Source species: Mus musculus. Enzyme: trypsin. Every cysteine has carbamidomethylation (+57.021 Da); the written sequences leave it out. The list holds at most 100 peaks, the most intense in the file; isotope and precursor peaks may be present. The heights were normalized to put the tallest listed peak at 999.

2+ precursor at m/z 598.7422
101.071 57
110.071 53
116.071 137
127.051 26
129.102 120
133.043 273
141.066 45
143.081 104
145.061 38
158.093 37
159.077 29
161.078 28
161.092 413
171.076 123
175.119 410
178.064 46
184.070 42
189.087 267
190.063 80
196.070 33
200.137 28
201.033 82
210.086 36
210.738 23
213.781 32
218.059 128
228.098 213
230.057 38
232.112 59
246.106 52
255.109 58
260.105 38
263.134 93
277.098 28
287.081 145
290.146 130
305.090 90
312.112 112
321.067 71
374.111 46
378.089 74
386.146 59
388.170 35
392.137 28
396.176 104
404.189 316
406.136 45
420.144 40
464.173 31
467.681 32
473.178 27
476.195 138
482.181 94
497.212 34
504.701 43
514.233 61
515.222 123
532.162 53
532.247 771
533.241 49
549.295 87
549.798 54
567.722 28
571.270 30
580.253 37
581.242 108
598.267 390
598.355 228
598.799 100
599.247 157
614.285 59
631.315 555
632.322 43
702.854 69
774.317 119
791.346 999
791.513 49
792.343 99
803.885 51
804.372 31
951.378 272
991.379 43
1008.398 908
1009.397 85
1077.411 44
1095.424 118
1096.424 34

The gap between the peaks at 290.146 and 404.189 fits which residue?
It works out to 114.043, which fits asparagine (N) (residue mass 114.043).

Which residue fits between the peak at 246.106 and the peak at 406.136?
Delta = 160.030; match: cysteine (C) with carbamidomethylation (residue mass 160.031).

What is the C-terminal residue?
Arginine, symbol R.

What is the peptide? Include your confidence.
{"TSGCCVQNDR": "99%"}

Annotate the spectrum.
  101.071 immonium Q
  127.051 SG-H2O internal
  133.043 immonium C(cam)
  145.061 SG internal
  158.093 y1-NH3
  161.092 a2
  171.076 b2-H2O
  175.119 y1
  189.087 b2
  190.063 GC-CO internal
  218.059 GC internal
  228.098 b3-H2O
  232.112 CV-CO internal
  246.106 b3
  260.105 CV internal
  287.081 SGC-H2O internal
  290.146 y2
  305.090 SGC internal
  321.067 CC internal
  378.089 GCC internal
  396.176 y6²⁺
  404.189 y3
  406.136 b4
  467.681 y7-NH3²⁺
  476.195 y7²⁺
  504.701 y8²⁺
  514.233 y4-H2O
  515.222 y4-NH3
  532.247 y4
  614.285 y5-NH3
  631.315 y5
  632.322 y5 isotope
  774.317 y6-NH3
  791.346 y6
  792.343 y6 isotope
  951.378 y7
  991.379 y8-NH3
  1008.398 y8
  1009.397 y8 isotope
  1077.411 y9-H2O
  1095.424 y9
  1096.424 y9 isotope

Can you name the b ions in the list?
b2, b3 and b4.